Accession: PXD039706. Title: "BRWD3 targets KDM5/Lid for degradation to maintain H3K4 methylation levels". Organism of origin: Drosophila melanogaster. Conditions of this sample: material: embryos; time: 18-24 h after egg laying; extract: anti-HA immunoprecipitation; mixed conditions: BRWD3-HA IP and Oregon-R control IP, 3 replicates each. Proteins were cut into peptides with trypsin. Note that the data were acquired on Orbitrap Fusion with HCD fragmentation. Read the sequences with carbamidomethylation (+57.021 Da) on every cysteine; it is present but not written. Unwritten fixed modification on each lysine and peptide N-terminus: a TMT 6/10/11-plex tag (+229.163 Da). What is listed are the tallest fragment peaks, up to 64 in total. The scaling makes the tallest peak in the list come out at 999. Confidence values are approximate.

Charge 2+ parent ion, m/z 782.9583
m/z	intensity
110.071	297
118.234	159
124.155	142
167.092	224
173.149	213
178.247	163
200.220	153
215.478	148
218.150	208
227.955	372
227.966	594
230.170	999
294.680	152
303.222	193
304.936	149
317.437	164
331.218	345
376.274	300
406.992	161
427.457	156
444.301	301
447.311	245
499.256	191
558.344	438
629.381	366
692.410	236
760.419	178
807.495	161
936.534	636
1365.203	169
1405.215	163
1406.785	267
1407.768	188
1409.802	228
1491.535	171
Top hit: TLNAPFSSAAK - secure
Modifications: only the fixed ones
Theoretical neutral mass: 1563.9026 Da
Matched intensity: 44%
Protein match: DnaJ homolog subfamily B member 9 (Dmel\CG7133, Q9VNW1)
Organism: Drosophila melanogaster
Precursor neutral mass: 1563.902 Da
Matched peaks: y1 376.274; y2 447.311; y5 692.410; y7 936.534; b1 331.218; b2 444.301; b3 558.344; b4 629.381; a1 303.222; cleaved tag 230.170